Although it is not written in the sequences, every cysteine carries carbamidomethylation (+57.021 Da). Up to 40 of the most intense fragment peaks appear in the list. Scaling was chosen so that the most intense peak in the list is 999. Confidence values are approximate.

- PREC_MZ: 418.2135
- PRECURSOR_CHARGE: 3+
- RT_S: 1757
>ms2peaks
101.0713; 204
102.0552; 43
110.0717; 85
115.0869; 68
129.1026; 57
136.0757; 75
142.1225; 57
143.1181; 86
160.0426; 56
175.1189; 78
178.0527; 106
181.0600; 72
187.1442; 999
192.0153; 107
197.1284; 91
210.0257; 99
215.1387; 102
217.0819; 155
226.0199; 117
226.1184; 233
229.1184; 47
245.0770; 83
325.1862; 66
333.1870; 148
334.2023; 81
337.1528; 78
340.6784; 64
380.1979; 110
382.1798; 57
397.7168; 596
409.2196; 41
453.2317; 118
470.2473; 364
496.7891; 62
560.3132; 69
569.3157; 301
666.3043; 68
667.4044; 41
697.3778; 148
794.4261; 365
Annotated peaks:
y_1 +R	175.12
y_3 +AS	333.19
y_4 +H	470.25
y_5 +V	569.32
y_6 +Q	697.38
y_7 +P	794.43
y_7^2	397.72
b_2 +TL	215.14
y_6-NH3^2	340.68
y_8-H2O^2	453.23
b_2-H2O	197.13
b_6-H2O	666.30
a_2	187.14
DE-CO internal	217.08
PQ internal	226.12
LD internal	229.12
DE internal	245.08
PQV internal	325.19
imm(Q)	101.07
imm(E)	102.06
imm(H)	110.07
Peptide: TLDEPQVHASR
Posterior probability: 0.99
Modifications: none; Chemical formula: C52H85N17O19; Theoretical neutral mass: 1251.6208 Da; Share of listed intensity explained: 75%; Cleavages seen: 7 of 10; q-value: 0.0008

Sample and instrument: Peptides were produced with trypsin as the protease. The mass spectrometer used was Q Exactive, with HCD as the fragmentation method.